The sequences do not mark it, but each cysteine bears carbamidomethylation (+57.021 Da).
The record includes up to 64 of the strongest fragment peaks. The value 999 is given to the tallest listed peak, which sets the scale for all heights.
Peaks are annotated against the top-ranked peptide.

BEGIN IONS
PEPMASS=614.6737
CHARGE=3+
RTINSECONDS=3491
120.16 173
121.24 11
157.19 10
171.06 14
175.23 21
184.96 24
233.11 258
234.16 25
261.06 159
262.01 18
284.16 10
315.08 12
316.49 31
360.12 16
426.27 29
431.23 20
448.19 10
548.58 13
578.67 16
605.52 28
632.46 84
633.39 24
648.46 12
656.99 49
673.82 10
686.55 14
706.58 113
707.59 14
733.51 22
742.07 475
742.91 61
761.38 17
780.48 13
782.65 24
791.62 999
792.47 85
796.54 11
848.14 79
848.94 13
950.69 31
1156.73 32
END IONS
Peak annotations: 120.16 [imm. F], 175.23 [y1], 233.11 [a2], 261.06 [b2], 632.46 [y6], 633.39 [y6 M+1], 656.99 [y12++], 706.58 [y13++], 742.07 [y14++], 782.65 [y15-H2O++], 791.62 [y15++], 848.14 [y16++], 1156.73 [y11]
Peptide: FLVAVRPGLQEPSMAAR, confident
Precursor mass error: +0.6 ppm
Bond coverage: 8 of 16
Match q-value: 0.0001
Protein: Alkanesulfonate monooxygenase (ssuD, B7KX11)
Neutral mass: 1840.999 Da
Stretches of unproven order: P7-E11, P12-A16

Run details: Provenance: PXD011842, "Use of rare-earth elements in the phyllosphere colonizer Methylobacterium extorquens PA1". The sample analysed here came from Methylorubrum extorquens PA1. The digestion used trypsin. The instrument in this experiment was Orbitrap Fusion; ions were fragmented by HCD. Fragments were measured at unit resolution, so match them within 0.5 m/z.